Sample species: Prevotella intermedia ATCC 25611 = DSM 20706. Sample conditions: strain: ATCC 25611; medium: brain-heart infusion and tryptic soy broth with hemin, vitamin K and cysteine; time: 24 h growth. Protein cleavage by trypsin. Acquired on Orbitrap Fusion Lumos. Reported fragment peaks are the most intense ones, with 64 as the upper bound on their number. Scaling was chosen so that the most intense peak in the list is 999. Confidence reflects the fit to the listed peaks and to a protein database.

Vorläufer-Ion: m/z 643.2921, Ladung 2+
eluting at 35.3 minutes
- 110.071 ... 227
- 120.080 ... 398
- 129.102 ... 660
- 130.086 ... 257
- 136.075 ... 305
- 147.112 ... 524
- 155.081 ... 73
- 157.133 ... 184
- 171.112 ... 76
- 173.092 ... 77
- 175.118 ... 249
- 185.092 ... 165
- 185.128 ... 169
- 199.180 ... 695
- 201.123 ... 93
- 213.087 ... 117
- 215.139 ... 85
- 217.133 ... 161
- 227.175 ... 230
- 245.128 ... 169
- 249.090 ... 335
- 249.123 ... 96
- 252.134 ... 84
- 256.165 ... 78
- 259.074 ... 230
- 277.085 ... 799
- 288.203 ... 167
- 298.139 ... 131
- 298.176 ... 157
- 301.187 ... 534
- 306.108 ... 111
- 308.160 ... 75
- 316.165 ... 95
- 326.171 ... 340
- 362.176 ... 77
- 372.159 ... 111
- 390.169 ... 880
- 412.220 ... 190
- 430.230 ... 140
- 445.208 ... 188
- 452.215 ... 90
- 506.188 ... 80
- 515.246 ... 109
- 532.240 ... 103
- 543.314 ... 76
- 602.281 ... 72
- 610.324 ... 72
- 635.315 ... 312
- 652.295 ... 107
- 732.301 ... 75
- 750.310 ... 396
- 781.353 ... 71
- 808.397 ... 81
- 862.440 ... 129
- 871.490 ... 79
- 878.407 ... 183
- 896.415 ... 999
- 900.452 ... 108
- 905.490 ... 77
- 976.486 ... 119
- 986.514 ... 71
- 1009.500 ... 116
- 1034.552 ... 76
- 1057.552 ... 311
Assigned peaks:
- 147.112: y1
- 452.215: y3
- 652.295: y5
- 896.415: y7
- 1009.500: y8
- 277.085: b2
- 390.169: b3
- 129.102: y1-H2O
- 130.086: y1-NH3
- 781.353: y6-H2O
- 878.407: y7-H2O
- 213.087: b2-CH4SO
- 259.074: b2-H2O
- 326.171: b3-CH4SO
- 372.159: b3-H2O
- 249.090: a2
- 362.176: a3
- 316.165: int. PFA
- 445.208: int. PFAE
- 506.188: int. AESW[Dioxidation]
- 532.240: int. PFAES
- 750.310: int. PFAESW[Dioxidation]
- 120.080: imm(F)
Hits:
- M[Oxidation]EIPFAESW[Dioxidation]K, 80%
- other, 20%